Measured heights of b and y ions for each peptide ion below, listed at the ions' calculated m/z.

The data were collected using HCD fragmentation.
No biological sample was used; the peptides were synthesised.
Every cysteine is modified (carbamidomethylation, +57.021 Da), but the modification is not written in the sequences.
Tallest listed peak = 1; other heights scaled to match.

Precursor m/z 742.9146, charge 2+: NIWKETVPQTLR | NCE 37
Mz:175.119; height:0.190; id:y1,
Mz:228.134; height:0.400; id:b2,
Mz:288.203; height:0.050; id:y2,
Mz:389.251; height:0.040; id:y3,
Mz:414.214; height:0.100; id:b3,
Mz:517.309; height:0.020; id:y4,
Mz:536.311; height:0.090; id:y9^2,
Mz:599.317; height:0.010; id:b10^2,
Mz:614.362; height:0.810; id:y5,
Mz:629.351; height:0.020; id:y10^2,
Mz:671.351; height:0.040; id:b5,
Mz:713.430; height:0.200; id:y6,
Mz:772.399; height:0.010; id:b6,
Mz:814.478; height:0.580; id:y7,
Mz:943.521; height:1.000; id:y8,
Mz:1071.616; height:0.560; id:y9,
Mz:1257.695; height:0.360; id:y10

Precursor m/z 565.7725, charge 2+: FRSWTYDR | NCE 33
Mz:175.119; height:1.000; id:y1,
Mz:290.146; height:0.030; id:y2,
Mz:304.177; height:0.140; id:b2,
Mz:339.672; height:0.010; id:b5^2,
Mz:391.209; height:0.040; id:b3,
Mz:453.209; height:0.080; id:y3,
Mz:492.238; height:0.070; id:y7^2,
Mz:554.257; height:0.150; id:y4,
Mz:577.288; height:0.050; id:b4,
Mz:678.336; height:0.130; id:b5,
Mz:740.336; height:0.140; id:y5,
Mz:827.368; height:0.520; id:y6,
Mz:841.399; height:0.100; id:b6,
Mz:956.426; height:0.530; id:b7

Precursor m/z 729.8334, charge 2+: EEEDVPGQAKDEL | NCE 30
Mz:132.102; height:0.010; id:y1,
Mz:259.092; height:0.110; id:b2,
Mz:388.135; height:0.030; id:b3,
Mz:429.222; height:0.070; id:y8^2,
Mz:503.162; height:0.170; id:b4,
Mz:504.266; height:0.080; id:y4,
Mz:575.304; height:0.070; id:y5,
Mz:602.230; height:0.070; id:b5,
Mz:703.362; height:0.010; id:y6,
Mz:760.384; height:0.060; id:y7,
Mz:857.436; height:1.000; id:y8,
Mz:956.505; height:0.040; id:y9,
Mz:1071.532; height:0.030; id:y10,
Mz:1200.574; height:0.030; id:y11